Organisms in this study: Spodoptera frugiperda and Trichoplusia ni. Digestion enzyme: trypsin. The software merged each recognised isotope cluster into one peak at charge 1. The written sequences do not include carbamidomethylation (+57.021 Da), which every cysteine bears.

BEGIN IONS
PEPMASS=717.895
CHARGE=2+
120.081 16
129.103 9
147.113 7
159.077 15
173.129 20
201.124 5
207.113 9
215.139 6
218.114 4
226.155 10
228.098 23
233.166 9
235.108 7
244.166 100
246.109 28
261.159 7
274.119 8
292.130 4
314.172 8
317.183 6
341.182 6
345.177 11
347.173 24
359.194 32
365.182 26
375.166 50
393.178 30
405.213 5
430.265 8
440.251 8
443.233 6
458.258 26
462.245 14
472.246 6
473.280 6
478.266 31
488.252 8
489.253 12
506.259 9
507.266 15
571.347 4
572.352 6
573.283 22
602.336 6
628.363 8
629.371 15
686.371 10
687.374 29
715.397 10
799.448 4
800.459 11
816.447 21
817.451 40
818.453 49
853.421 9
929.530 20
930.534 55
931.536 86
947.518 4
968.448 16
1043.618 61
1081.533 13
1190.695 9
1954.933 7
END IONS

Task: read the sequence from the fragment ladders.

In neutral form, the 2+ precursor at m/z 717.895 has a mass of 1433.775 Da.

y series, read from the C-terminus, beginning at water plus a proton (19.018):
y1 147.113: +128.095 = K
y2 244.166: +97.053 = P
y3 359.194: +115.028 = D
y5 571.347: +212.153 = possibly L/I + V (order not shown)
y6 628.363: +57.016 = G
y7 715.397: +87.034 = S
y8 816.447: +101.050 = T
y9 929.530: +113.083 = L/I
Subtract the last y ion from the whole peptide (MH+): 505.25 = a stretch that the mass alone does not identify

The b series goes from the N-terminus, and its starting value is a proton (1.007):
b2 159.077: +158.070 = possibly A + S, or G + T (order not shown)
b3 246.109: +87.032 = S
b4 393.178: +147.069 = F
b5 506.259: +113.081 = L/I

Putting the steps together: [gap 158.070]SFLLTSG[gap 212.153]DPK. This is not a full sequence. Read L as L or I.

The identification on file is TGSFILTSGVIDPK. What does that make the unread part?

158.070: TG, 158.069 by calculation
212.153: VI, 212.152 by calculation
Whole peptide: calculated 1433.777 Da, measured 1433.775.

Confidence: 0.95
Annotated peaks:
* 147.113 = y1
* 244.166 = y2
* 359.194 = y3
* 571.347 = y5
* 628.363 = y6
* 715.397 = y7
* 816.447 = y8
* 929.530 = y9
* 159.077 = b2
* 246.109 = b3
* 393.178 = b4
* 506.259 = b5
* 129.103 = y1-18
* 226.155 = y2-18
* 341.182 = y3-18
* 228.098 = b3-18
* 375.166 = b4-18
* 488.252 = b5-18
* 218.114 = a3
* 365.182 = a4
* 478.266 = a5
* 274.119 = internal GSF-18
* 292.130 = internal GSF
* 345.177 = internal TSGV
* 405.213 = internal GSFI
* 120.081 = imm. F